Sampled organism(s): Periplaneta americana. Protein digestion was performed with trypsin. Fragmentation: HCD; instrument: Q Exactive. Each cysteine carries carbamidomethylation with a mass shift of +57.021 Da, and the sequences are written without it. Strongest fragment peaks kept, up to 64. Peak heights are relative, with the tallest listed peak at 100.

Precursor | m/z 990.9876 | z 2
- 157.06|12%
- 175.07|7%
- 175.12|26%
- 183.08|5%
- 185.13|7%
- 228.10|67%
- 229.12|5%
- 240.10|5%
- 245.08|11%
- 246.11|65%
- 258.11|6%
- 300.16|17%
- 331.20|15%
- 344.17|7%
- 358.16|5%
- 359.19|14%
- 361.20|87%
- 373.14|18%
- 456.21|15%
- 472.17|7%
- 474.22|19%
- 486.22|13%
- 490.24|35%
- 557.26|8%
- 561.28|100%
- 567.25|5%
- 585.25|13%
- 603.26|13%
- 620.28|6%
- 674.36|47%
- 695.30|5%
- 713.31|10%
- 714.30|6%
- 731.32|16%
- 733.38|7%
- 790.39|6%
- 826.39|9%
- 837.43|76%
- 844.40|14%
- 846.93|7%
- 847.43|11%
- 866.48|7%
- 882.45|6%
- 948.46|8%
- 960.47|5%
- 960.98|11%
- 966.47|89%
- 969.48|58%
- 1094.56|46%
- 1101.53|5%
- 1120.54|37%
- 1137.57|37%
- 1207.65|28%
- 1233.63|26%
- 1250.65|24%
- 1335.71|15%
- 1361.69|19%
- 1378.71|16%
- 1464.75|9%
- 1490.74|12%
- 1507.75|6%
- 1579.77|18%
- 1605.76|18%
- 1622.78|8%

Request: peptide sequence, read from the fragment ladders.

For the precursor at m/z 990.9876 in charge state 2+, the neutral mass is 1979.961 Da.

Start at 19.018 (water plus a proton) and follow the y series from the C-terminus:
y1 175.12: +156.10 = R
y2 361.20: +186.08 = W
y3 490.24: +129.04 = E
y4 561.28: +71.04 = A
y5 674.36: +113.08 = L/I
y6 837.43: +163.07 = Y
y7 966.47: +129.04 = E
y8 1137.57: +171.10 = K(+43.01)
y9 1250.65: +113.08 = L/I
y10 1378.71: +128.06 = Q
y11 1507.75: +129.04 = E
y12 1622.78: +115.03 = D
MH+ minus the last y ion: 358.19 = a gap, left open

b ions, from the N-terminus, starting at a proton (1.007):
b2 175.07: +174.06 = perhaps S + S
b3 246.11: +71.04 = A
b4 359.19: +113.08 = L/I
b5 474.22: +115.03 = D
b6 603.26: +129.04 = E
b7 731.32: +128.06 = Q
b8 844.40: +113.08 = L/I

Together the steps give {174.06}ALDEQLK(+43.01)EYLAEWR, with each open stretch written as its mass. I and L are not distinguished.

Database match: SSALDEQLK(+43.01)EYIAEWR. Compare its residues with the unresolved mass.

SS accounts for the 174.06 gap (calc. 174.064).
Whole peptide: calculated 1979.959 Da, measured 1979.961.

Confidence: good
Marked peaks:
  561.28 y4
  966.47 y7
  361.20 y2
  837.43 y6
  228.10 b3-H2O
  246.11 b3
  674.36 y5
  1120.54 y8-NH3
  1137.57 y8
  490.24 y3
  175.12 y1
  1233.63 y9-NH3
  1250.65 y9
  474.22 b5
  1361.69 y10-NH3
  1605.76 y12-NH3
  373.14 internal DEQ
  300.16 internal ALD
  731.32 b7
  1378.71 y10
  331.20 a4
  456.21 b5-H2O
  844.40 b8
  359.19 b4
  603.26 b6
  585.25 b6-H2O
  486.22 internal LDEQ
  157.06 b2-H2O
  1490.74 y11-NH3
  245.08 internal DE
  713.31 b7-H2O
  826.39 b8-H2O
  948.46 y7-H2O
  1622.78 y12
  344.17 y2-NH3
  185.13 internal AL
  175.07 b2
  258.11 internal EQ
  1507.75 y11
  240.10 internal EQ-H2O
  358.16 internal LDE